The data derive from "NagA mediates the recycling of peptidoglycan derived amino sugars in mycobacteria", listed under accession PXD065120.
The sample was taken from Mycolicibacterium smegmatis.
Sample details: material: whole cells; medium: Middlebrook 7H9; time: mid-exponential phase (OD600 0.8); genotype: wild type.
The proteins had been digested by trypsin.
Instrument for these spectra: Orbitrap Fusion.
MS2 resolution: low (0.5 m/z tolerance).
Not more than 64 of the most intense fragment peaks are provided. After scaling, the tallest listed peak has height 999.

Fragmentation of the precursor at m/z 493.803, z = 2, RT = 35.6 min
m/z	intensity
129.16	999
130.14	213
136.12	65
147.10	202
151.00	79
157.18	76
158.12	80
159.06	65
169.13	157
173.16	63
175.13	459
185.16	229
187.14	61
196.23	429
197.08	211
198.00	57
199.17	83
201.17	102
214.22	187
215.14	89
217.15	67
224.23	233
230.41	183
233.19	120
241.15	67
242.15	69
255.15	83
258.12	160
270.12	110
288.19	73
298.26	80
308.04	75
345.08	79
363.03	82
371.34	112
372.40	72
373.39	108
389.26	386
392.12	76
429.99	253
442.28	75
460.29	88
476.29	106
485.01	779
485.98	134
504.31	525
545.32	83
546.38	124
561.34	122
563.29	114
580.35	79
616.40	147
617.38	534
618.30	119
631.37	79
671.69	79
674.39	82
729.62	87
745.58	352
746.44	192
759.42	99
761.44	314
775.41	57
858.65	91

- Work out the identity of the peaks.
  y1 at 175.13 | y3 at 389.26 | y4 at 504.31 | y5 at 617.38 | y6 at 745.58 | y6++ at 373.39 | y7 at 858.65 | y7++ at 429.99 | b2 at 242.15 | y1-H2O at 157.18 | y1-NH3 at 158.12 | b2-H2O at 224.23 | b5-H2O at 580.35 | a2 at 214.22 | precursor-H2O++ at 485.01 | y5 isotope at 618.30 | y6 isotope at 746.44

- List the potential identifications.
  {"QLKLDLTR": "very strong, 99%"}